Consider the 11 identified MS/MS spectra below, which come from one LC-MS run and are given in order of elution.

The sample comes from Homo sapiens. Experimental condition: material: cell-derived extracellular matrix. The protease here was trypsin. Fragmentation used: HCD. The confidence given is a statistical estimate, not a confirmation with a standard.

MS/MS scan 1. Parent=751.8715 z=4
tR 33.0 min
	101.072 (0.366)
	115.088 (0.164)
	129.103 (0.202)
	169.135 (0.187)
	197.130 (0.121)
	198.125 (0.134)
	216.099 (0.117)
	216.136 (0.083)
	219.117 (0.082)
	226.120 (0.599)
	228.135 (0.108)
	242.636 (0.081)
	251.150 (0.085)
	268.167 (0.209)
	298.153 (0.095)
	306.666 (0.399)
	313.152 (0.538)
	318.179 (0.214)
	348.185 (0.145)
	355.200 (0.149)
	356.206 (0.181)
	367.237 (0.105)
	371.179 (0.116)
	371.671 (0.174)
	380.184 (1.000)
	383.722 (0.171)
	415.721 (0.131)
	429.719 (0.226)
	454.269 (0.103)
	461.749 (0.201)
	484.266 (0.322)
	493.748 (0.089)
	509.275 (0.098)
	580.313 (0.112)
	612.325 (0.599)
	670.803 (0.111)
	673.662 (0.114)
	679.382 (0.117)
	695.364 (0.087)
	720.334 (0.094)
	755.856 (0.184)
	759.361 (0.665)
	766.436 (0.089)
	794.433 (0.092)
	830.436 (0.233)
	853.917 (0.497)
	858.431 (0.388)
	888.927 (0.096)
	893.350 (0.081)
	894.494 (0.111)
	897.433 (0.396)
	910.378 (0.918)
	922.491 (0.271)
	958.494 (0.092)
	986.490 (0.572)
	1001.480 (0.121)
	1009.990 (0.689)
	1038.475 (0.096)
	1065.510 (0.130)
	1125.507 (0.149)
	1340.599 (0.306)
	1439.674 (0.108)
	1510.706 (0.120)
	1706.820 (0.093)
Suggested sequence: RQAQQM(ox)VQPQSPVAVSQSKPGC(cam)YDNGK
Confidence: 99%
Calculated monoisotopic mass: 3003.4291 Da
Explained intensity: 91%
Peak identities:
101.07	Imm-Q
129.10	y1-H2O
169.14	int(PV-CO)
197.13	int(PV)
198.13	int(QP-CO)
216.10	int(QS)
216.14	int(SK)
226.12	int(QP)
228.14	int(VQ)
242.64	b4²⁺
268.17	int(PVA)
298.15	b5-NH3²⁺
306.67	b5²⁺
313.15	int(PQS)
318.18	y3
355.20	int(SPVA)
356.21	b3
367.24	int(PVAV)
371.18	b6-H2O²⁺
371.67	b6-NH3²⁺
380.18	b6²⁺
429.72	b7²⁺
454.27	int(PVAVS)
484.27	b4
493.75	b8²⁺
509.28	int(PQSPV)
580.31	int(PQSPVA)
612.33	b5
670.80	y12²⁺
673.66	y19³⁺
695.36	b6-CH4SO
720.33	y13²⁺
755.86	y14²⁺
759.36	b6
794.43	b7-CH4SO
830.44	a7
853.92	y16²⁺
858.43	b7
888.93	y17-NH3²⁺
893.35	y8-NH3
897.43	y17²⁺
910.38	y8
922.49	b8-CH4SO
958.49	a8
986.49	b8
1001.48	y19-NH3²⁺
1009.99	y19²⁺
1038.48	y9
1065.51	y20-NH3²⁺
1125.51	y10
1340.60	y12
1439.67	y13
1510.71	y14
1706.82	y16

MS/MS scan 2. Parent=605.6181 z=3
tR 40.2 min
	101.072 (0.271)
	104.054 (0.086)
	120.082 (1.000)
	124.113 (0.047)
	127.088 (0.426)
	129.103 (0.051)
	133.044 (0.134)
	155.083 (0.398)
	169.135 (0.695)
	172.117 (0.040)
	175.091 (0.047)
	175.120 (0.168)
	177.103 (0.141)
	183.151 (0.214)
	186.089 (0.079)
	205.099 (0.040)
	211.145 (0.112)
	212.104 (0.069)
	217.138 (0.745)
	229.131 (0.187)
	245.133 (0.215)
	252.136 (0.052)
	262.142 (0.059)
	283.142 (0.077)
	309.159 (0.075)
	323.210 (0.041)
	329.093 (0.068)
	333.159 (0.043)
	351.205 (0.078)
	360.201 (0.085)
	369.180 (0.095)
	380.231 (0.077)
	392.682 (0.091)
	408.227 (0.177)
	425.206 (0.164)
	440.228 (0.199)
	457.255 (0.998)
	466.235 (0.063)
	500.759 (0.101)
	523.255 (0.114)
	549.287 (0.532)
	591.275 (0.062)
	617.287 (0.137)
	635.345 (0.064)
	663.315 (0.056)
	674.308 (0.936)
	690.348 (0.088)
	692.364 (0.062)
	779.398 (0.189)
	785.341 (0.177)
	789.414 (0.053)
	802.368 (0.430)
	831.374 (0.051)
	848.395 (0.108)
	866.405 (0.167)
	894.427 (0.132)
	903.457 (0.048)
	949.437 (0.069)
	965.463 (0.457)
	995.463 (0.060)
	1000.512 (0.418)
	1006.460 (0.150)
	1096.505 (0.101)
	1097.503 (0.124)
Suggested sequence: GPPGVN(deam)GTQGFQGC(cam)PGQR
Confidence: 98%
Calculated monoisotopic mass: 1813.8166 Da
Explained intensity: 58%
Peak identities:
101.07	Imm-Q
120.08	Imm-F
127.09	a2
133.04	Imm-C(cam)
155.08	b2
175.12	y1
177.10	int(GF-CO)
186.09	int(QG)
205.10	int(GF)
229.13	y4²⁺
252.14	b3
283.14	int(PGQ)
309.16	b4
333.16	int(QGF)
351.21	int(PPGV)
360.20	y3
369.18	int(PGVN(deam))
380.23	a5
408.23	b5
440.23	y4-NH3
457.26	y4
466.24	int(PPGVN(deam))
523.26	b6
617.29	y5
663.32	b8-H2O
674.31	y6
785.34	y7-NH3
802.37	y7
848.40	b10-H2O
866.41	b10
949.44	y8
995.46	b11-H2O
1006.46	y9

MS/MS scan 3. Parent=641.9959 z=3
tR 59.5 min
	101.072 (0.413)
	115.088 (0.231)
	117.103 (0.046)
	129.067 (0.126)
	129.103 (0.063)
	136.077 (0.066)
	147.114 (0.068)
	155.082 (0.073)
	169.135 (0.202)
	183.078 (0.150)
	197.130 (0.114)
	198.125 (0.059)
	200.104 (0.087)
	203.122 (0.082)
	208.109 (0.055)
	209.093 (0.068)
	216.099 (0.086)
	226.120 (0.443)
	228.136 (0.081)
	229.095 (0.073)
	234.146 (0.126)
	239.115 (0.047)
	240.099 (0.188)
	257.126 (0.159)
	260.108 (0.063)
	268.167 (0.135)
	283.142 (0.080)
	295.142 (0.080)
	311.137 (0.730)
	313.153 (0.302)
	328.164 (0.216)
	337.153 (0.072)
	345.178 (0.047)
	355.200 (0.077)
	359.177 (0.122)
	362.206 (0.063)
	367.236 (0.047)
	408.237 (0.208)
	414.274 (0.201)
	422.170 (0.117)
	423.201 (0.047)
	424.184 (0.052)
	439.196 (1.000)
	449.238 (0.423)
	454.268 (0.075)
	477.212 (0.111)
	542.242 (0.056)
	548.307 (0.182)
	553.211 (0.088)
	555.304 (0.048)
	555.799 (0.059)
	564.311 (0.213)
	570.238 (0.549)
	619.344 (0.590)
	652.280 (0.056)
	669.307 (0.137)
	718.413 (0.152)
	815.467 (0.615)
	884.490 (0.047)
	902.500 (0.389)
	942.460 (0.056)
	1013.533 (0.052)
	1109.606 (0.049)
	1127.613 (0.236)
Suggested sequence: (pyro)-QAQQMVQPQSPVAVSQSK
Confidence: 99%
Calculated monoisotopic mass: 1922.9520 Da
Explained intensity: 86%
Peak identities:
101.07	Imm-Q
129.10	y1-H2O
147.11	y1
155.08	a2
169.14	int(PV-CO)
183.08	b2
197.13	int(PV)
198.13	int(QP-CO)
200.10	int(AQ)
216.10	int(QS)
226.12	int(QP)
228.14	int(VQ)
234.15	y2
257.13	int(QQ)
260.11	int(QM)
268.17	int(PVA)
283.14	a3
295.14	int(PQS-H2O)
311.14	b3
313.15	int(PQS)
328.16	int(AQQ)
345.18	y3-NH3
355.20	int(SPVA)
359.18	int(QMV)
362.21	y3
367.24	int(PVAV)
408.24	y8²⁺
422.17	b4-NH3
439.20	b4
449.24	y4
454.27	int(PVAVS)
542.24	a5
548.31	y5
553.21	b5-NH3
555.30	y11-H2O²⁺
555.80	y11-NH3²⁺
564.31	y11²⁺
570.24	b5
619.34	y6
652.28	b6-NH3
669.31	b6
718.41	y7
815.47	y8
884.49	y9-H2O
902.50	y9
1013.53	y10-NH3
1109.61	y11-H2O
1127.61	y11

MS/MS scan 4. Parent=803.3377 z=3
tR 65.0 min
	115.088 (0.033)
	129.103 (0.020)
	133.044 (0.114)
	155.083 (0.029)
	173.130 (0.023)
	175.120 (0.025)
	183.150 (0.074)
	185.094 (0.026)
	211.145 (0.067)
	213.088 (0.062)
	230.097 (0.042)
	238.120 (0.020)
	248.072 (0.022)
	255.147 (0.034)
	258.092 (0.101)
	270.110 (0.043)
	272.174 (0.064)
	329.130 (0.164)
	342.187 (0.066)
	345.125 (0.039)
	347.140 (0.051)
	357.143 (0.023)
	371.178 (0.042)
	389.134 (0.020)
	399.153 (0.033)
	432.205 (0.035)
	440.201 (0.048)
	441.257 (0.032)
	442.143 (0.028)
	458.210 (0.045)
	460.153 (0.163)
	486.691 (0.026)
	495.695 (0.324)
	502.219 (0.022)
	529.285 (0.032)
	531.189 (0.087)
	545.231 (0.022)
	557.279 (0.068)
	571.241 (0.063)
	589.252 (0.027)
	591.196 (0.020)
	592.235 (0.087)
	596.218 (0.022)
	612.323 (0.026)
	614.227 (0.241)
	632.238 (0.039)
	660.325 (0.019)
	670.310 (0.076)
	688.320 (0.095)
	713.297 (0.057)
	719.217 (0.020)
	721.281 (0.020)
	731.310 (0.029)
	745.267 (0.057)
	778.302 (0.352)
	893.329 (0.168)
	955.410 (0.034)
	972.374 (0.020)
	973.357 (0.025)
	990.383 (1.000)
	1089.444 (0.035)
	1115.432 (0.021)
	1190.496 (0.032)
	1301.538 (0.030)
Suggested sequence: VSC(cam)PIMPC(cam)SN(deam)ATVPDGEC(cam)C(cam)PR
Confidence: 99%
Calculated monoisotopic mass: 2406.9735 Da
Explained intensity: 82%
Peak identities:
133.04	Imm-C(cam)
175.12	y1
183.15	int(PI-CO)
185.09	int(PD-CO)
211.15	int(PI)
213.09	int(PD)
230.10	int(C(cam)P-CO)
248.07	int(SC(cam))
255.15	y2-NH3
258.09	int(C(cam)P)
270.11	int(PDG)
272.17	y2
329.13	b3-H2O
342.19	int(PIM)
345.13	int(SC(cam)P)
347.14	b3
371.18	int(C(cam)PI)
389.13	int(MPC(cam))
399.15	int(PDGE)
432.21	y3
458.21	int(SC(cam)PI)
460.15	int(PC(cam)SN(deam))
486.69	y8-H2O²⁺
495.70	y8²⁺
502.22	int(C(cam)PIM)
529.29	a5
531.19	int(PC(cam)SN(deam)A)
545.23	y9²⁺
557.28	b5
592.24	y4
632.24	int(PC(cam)SN(deam)AT)
660.33	a6
670.31	b6-H2O
688.32	b6
719.22	int(PDGEC(cam)C(cam))
721.28	y5
778.30	y6
893.33	y7
972.37	y8-H2O
973.36	y8-NH3
990.38	y8
1089.44	y9
1190.50	y10
1301.54	b12-H2O

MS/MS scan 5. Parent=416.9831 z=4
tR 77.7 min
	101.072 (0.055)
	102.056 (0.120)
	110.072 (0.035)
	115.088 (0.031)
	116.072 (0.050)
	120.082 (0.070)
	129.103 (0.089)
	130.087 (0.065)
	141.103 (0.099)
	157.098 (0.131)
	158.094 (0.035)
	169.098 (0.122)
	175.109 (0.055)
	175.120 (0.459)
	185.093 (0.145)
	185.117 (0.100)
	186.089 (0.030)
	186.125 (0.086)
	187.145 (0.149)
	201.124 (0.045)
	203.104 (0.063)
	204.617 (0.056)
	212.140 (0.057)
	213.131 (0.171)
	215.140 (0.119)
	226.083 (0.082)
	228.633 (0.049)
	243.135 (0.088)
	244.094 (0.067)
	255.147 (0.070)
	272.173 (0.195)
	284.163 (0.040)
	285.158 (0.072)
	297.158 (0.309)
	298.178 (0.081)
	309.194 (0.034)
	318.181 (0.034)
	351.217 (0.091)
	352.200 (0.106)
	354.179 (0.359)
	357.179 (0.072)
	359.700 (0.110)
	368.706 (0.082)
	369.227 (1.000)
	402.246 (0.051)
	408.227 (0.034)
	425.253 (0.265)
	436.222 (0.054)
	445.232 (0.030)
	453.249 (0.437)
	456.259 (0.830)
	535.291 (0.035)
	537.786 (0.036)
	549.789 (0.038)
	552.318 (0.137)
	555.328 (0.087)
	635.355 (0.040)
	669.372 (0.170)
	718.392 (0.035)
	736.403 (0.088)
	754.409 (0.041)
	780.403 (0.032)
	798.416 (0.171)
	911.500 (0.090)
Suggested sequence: PAQGVVTTLENVSPPR
Confidence: 99%
Calculated monoisotopic mass: 1663.8893 Da
Explained intensity: 86%
Peak identities:
101.07	Imm-Q
102.06	Imm-E
129.10	int(GV-CO)
141.10	a2
157.10	int(GV)
158.09	y1-NH3
169.10	b2
175.11	int(TT-CO)
175.12	y1
185.09	int(SP)
185.12	y3²⁺
186.09	int(QG)
187.15	int(TL-CO)
201.12	int(VT)
203.10	int(TT)
215.14	int(TL)
226.08	int(EN-H2O)
228.63	y4²⁺
243.14	int(LE)
244.09	int(EN)
255.15	y2-NH3
272.17	y2
284.16	int(VSP)
285.16	int(QGV)
297.16	b3
351.22	y3-H2O
352.20	y3-NH3
354.18	b4
357.18	int(LEN)
369.23	y3
425.25	a5
436.22	b5-NH3
445.23	int(TTLE)
453.25	b5
456.26	y4
535.29	b6-NH3
552.32	b6
555.33	y5
635.36	b7-H2O
669.37	y6
736.40	b8-H2O
754.41	b8
780.40	y7-H2O
798.42	y7
911.50	y8

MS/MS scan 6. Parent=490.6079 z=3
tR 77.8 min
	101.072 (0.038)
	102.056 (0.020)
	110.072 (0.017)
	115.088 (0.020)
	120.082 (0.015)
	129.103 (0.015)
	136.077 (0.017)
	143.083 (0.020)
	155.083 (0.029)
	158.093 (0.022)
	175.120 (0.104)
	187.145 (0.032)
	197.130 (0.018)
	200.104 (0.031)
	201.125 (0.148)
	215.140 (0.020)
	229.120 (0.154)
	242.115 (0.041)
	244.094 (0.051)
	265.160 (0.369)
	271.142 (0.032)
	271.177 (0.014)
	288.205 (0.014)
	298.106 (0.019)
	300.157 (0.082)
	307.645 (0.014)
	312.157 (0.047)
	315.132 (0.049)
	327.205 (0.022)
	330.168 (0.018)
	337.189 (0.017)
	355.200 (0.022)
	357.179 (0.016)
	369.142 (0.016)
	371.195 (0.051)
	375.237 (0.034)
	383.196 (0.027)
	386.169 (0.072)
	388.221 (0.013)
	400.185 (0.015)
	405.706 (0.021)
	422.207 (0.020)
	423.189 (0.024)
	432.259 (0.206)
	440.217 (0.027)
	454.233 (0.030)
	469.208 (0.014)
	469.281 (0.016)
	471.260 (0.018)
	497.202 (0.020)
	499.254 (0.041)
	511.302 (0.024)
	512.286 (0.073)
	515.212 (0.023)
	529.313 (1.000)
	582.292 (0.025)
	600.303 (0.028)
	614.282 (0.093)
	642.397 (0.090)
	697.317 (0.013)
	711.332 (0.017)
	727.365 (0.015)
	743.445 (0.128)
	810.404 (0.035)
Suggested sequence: VEAAQN(deam)LTLPGSLR
Confidence: 95%
Calculated monoisotopic mass: 1468.7886 Da
Explained intensity: 88%
Peak identities:
101.07	Imm-Q
102.06	Imm-E
115.09	int(AA-CO)
143.08	int(AA)
155.08	int(PG)
158.09	y1-NH3
175.12	y1
187.15	int(LT-CO)
197.13	int(LT-H2O)
200.10	int(AQ)
201.13	a2
215.14	int(LT)
229.12	b2
242.12	int(PGS)
244.09	int(QN(deam))
265.16	y5²⁺
271.14	int(AAQ)
271.18	y2-NH3
288.21	y2
300.16	b3
312.16	int(N(deam)LT-H2O)
315.13	int(AQN(deam))
330.17	int(N(deam)LT)
355.20	int(LPGS)
357.18	int(QN(deam)L)
371.20	b4
375.24	y3
386.17	int(AAQN(deam))
400.19	int(EAAQ)
432.26	y4
471.26	a5
499.25	b5
511.30	y5-H2O
512.29	y5-NH3
529.31	y5
614.28	b6
642.40	y6
727.37	b7
743.45	y7
810.40	b8-H2O

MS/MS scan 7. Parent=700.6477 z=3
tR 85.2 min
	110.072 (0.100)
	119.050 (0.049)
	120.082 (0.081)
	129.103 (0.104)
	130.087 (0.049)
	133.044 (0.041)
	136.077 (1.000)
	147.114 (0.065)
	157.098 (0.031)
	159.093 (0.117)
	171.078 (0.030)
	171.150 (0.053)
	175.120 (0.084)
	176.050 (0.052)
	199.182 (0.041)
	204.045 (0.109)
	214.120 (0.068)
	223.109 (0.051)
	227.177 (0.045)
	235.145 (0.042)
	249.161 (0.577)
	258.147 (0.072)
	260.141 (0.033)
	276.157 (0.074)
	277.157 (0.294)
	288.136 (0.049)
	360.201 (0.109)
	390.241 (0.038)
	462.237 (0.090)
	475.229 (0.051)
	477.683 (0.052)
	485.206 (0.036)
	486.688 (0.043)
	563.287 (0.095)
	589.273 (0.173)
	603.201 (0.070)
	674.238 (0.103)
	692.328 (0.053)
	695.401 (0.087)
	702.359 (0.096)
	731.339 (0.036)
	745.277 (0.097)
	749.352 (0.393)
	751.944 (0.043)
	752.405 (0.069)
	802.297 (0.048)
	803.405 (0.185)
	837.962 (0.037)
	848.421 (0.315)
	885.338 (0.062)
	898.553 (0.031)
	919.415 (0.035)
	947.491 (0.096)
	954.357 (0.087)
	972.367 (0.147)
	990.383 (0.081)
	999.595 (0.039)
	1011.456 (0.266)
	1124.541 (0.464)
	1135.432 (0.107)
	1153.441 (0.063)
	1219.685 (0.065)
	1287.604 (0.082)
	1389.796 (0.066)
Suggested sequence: (carb)-C(cam)FDHAAGTSYVVGETWEK
Confidence: 99%
Calculated monoisotopic mass: 2098.9055 Da
Explained intensity: 54%
Peak identities:
110.07	Imm-H
120.08	Imm-F
129.10	y1-H2O
130.09	y1-NH3
133.04	Imm-C(cam)
136.08	Imm-Y
147.11	y1
157.10	int(VG)
159.09	Imm-W
176.05	a1
204.05	b1
223.11	y3-NH3²⁺
258.15	y2-H2O
260.14	int(TW-CO)
276.16	y2
288.14	int(TW)
462.24	y3
486.69	b9-H2O²⁺
563.29	y4
603.20	b4
674.24	b5
692.33	y5
731.34	y6-H2O
745.28	b6
749.35	y6
802.30	b7
848.42	y7
885.34	b8-H2O
947.49	y8
972.37	b9-H2O
990.38	b9
1135.43	b10-H2O
1153.44	b10

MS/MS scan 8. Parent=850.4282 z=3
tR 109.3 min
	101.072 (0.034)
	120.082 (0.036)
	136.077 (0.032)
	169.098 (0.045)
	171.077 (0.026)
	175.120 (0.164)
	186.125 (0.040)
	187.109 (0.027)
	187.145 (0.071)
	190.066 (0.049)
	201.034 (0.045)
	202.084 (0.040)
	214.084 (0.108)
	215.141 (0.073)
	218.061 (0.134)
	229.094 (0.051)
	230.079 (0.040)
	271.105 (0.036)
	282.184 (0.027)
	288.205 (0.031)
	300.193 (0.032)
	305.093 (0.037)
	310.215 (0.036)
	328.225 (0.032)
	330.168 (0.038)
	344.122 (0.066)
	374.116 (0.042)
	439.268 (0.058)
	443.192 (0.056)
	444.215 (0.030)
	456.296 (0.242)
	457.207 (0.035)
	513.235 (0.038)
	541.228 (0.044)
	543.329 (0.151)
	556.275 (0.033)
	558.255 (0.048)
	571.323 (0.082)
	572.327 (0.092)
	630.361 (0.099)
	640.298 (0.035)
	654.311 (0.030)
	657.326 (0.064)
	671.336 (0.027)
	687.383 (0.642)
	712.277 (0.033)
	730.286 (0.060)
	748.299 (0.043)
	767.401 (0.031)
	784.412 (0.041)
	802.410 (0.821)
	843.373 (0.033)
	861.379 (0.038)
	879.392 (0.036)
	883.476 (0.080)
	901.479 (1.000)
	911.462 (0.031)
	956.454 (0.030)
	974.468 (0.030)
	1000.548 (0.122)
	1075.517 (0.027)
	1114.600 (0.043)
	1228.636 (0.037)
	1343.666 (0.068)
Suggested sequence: GC(cam)SSSTSVLLTLDNNVVN(deam)GSSPAIR
Confidence: 99%
Calculated monoisotopic mass: 2548.2439 Da
Explained intensity: 81%
Peak identities:
169.10	int(PA)
175.12	y1
187.11	int(SV)
187.15	int(LT-CO)
190.07	a2
202.08	int(DN-CO)
215.14	int(LT)
218.06	b2
229.09	int(NN)
230.08	int(DN)
282.18	int(PAI)
288.21	y2
300.19	int(SVL)
305.09	b3
310.22	int(LLT-H2O)
328.23	int(LLT)
330.17	int(TLD)
344.12	int(DNN)
374.12	b4-H2O
439.27	y4-NH3
443.19	int(DNNV)
444.22	int(TLDN)
456.30	y4
457.21	int(LDNN)
543.33	y5
630.36	y6
687.38	y7
748.30	b8-H2O
802.41	y8
861.38	b9-H2O
879.39	b9
883.48	y9-H2O
901.48	y9
974.47	b10-H2O
1000.55	y10
1075.52	b11-H2O
1114.60	y11
1228.64	y12
1343.67	y13

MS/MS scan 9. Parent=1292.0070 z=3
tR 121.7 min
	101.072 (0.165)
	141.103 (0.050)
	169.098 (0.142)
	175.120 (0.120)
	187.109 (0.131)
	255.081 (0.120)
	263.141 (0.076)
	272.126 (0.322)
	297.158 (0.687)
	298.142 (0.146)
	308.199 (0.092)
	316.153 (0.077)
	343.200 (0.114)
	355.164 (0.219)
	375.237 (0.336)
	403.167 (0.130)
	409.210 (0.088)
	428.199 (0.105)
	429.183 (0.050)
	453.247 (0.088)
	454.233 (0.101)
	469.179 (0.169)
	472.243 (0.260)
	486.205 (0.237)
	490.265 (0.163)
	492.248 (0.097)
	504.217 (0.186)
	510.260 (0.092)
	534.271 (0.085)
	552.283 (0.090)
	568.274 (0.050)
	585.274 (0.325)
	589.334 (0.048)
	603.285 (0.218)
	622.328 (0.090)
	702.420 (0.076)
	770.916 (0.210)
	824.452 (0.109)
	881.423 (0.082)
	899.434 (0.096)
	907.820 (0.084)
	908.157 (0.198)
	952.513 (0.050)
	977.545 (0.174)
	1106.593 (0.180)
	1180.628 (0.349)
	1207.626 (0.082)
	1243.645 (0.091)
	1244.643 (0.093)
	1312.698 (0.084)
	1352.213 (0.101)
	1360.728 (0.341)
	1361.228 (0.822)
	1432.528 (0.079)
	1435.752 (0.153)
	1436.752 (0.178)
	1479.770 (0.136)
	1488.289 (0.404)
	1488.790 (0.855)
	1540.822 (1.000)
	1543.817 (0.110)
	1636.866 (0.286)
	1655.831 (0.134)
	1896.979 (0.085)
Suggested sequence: GVN(deam)VTMPAQPGTPPLSSTQLQIDPSLHEFQLVDLSR
Confidence: 90%
Calculated monoisotopic mass: 3872.9619 Da
Explained intensity: 70%
Peak identities:
101.07	Imm-Q
141.10	int(PA-CO)
169.10	int(PA)
175.12	y1
272.13	b3
297.16	int(PAQ)
298.14	int(N(deam)VT-H2O)
308.20	int(PPL)
316.15	int(N(deam)VT)
343.20	y6-NH3²⁺
375.24	y3
428.20	int(MPAQ)
454.23	b5-H2O
472.24	b5
490.27	y4
552.28	int(PAQPGT)
585.27	b6-H2O
589.33	y5
603.29	b6
622.33	y10²⁺
702.42	y6
770.92	y13²⁺
881.42	b9-H2O
899.43	b9
977.55	y8
1106.59	y9
1243.65	y10
1244.64	y10 isotope
1352.21	y24-NH3²⁺
1360.73	y24²⁺
1361.23	y24²⁺ isotope
1479.77	y27-NH3²⁺
1488.29	y27²⁺
1488.79	y27²⁺ isotope
1540.82	y13
1543.82	y28-NH3²⁺
1896.98	y16

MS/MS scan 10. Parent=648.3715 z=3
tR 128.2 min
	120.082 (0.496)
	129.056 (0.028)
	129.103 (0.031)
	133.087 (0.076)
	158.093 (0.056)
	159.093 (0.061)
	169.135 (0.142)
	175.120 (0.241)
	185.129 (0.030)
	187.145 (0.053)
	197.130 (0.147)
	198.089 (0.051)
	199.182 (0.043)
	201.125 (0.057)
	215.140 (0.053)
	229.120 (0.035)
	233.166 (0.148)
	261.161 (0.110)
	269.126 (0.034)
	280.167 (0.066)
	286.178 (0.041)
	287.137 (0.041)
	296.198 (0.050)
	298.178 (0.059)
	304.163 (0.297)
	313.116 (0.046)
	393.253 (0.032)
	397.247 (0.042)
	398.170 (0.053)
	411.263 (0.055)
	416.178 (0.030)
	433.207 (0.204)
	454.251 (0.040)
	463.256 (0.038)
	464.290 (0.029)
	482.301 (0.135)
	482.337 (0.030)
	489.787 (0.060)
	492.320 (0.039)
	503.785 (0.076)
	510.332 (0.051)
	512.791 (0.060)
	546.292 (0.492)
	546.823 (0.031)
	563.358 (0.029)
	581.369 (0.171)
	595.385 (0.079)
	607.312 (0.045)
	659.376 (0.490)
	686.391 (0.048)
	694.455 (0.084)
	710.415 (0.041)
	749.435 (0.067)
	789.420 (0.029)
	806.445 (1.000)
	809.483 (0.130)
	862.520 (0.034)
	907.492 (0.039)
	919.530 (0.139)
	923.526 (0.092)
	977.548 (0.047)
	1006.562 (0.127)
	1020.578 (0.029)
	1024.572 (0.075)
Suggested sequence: VPVTLALN(deam)NTLFLIEER
Confidence: 90%
Alternative assignments: VPVTLALNN(deam)TLFLIEER (prob. 10%)
Too few site-determining ions to place the modification firmly.
Calculated monoisotopic mass: 1942.0775 Da
Explained intensity: 84%
Peak identities for the first candidate:
120.08	Imm-F
158.09	y1-NH3
169.14	a2
175.12	y1
185.13	int(LA)
187.15	int(TL-CO)
197.13	b2
201.13	int(VT)
215.14	int(TL)
229.12	int(LN(deam))
233.17	int(LF-CO)
261.16	int(LF)
280.17	int(PVT-H2O)
286.18	int(TLA)
287.14	y2-NH3
296.20	b3
298.18	int(PVT)
304.16	y2
397.25	b4
411.26	int(PVTL)
416.18	y3-NH3
433.21	y3
482.30	int(PVTLA)
482.34	a5
492.32	b5-H2O
510.33	b5
546.29	y4
563.36	b6-H2O
581.37	b6
595.39	int(PVTLAL)
659.38	y5
694.46	b7
789.42	y6-NH3
806.45	y6
809.48	b8
919.53	y7
923.53	b9
1006.56	b10-H2O
1020.58	y8
1024.57	b10

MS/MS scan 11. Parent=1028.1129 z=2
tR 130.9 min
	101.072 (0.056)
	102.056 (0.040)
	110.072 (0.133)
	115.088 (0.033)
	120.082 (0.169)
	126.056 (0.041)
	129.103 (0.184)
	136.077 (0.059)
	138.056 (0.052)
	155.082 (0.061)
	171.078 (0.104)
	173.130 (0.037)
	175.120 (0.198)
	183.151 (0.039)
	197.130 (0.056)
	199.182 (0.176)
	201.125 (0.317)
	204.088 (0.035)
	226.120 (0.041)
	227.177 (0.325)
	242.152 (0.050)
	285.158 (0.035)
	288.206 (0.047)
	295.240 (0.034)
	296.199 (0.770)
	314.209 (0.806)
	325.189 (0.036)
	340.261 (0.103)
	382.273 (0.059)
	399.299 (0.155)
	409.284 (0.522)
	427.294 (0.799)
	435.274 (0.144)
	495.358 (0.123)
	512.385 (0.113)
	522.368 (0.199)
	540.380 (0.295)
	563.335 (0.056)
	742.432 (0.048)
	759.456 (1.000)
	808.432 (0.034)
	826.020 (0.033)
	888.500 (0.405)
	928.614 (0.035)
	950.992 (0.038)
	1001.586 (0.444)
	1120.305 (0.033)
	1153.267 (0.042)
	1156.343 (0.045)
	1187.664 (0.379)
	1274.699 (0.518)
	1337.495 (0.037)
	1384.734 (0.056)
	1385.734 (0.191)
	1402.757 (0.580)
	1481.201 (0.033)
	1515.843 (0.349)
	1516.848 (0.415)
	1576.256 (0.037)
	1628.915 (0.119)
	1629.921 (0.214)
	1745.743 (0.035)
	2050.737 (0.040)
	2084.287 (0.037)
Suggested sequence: ISLLLIQSWLEPVQFLR
Confidence: 99%
Calculated monoisotopic mass: 2054.1928 Da
Explained intensity: 87%
Peak identities:
101.07	Imm-Q
102.06	Imm-E
120.08	Imm-F
173.13	a2
175.12	y1
197.13	int(PV)
199.18	int(LL-CO)
201.13	b2
227.18	int(LL)
242.15	int(IQ)
288.21	y2
296.20	b3-H2O
314.21	b3
325.19	int(PVQ)
340.26	int(LLL)
399.30	a4
409.28	b4-H2O
427.29	b4
435.27	y3
512.39	a5
522.37	b5-H2O
540.38	b5
563.34	y4
742.43	y6-NH3
759.46	y6
888.50	y7
1001.59	y8
1187.66	y9
1274.70	y10
1385.73	y11-NH3
1402.76	y11
1515.84	y12
1516.85	y12 isotope
1628.92	y13
1629.92	y13 isotope